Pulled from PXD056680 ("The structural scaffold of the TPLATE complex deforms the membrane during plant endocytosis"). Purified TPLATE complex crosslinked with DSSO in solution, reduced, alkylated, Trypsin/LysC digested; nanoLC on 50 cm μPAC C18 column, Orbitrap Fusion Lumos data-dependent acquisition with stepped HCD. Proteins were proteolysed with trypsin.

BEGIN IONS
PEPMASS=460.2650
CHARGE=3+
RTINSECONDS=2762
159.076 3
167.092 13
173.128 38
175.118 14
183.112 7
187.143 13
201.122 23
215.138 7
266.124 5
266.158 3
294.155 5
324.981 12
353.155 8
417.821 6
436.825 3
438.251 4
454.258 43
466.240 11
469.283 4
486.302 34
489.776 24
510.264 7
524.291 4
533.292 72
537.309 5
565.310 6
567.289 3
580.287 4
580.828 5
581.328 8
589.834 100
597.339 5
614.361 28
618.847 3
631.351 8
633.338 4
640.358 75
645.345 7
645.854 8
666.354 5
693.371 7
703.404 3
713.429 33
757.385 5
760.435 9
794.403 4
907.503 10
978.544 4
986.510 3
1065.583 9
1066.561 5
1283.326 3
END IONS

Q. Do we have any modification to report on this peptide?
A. Yep: carbamidomethylation on H6.

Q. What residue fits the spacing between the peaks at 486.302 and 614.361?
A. gap=128.059; residue=glutamine (Q); residue mass=128.059

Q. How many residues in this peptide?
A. The peptide has 12 residues.

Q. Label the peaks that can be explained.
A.
175.118 y1
486.302 y4
614.361 y5
713.429 y6
907.503 y7
454.258 y7++
978.544 y8
489.776 y8++
1065.583 y9
533.292 y9++
589.834 y10++
640.358 y11++
201.122 b2
666.354 b6
597.339 y5-NH3
524.291 y9-H2O++
580.828 y10-H2O++
631.351 y11-H2O++
183.112 b2-H2O
173.128 a2
159.076 internal SA
187.143 internal TL-CO
215.138 internal TL
266.124 internal AH[Carbamidomethyl]
266.158 internal H[Carbamidomethyl]V-CO
294.155 internal H[Carbamidomethyl]V
353.155 internal SAH[Carbamidomethyl]
466.240 internal LSAH[Carbamidomethyl]

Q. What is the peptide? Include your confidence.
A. VTLSAH[Carbamidomethyl]VQPITR, probability 90%

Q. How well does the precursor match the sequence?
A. The error is +0.2 ppm relative to the theoretical m/z of 460.2649.

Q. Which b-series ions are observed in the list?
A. b2 and b6.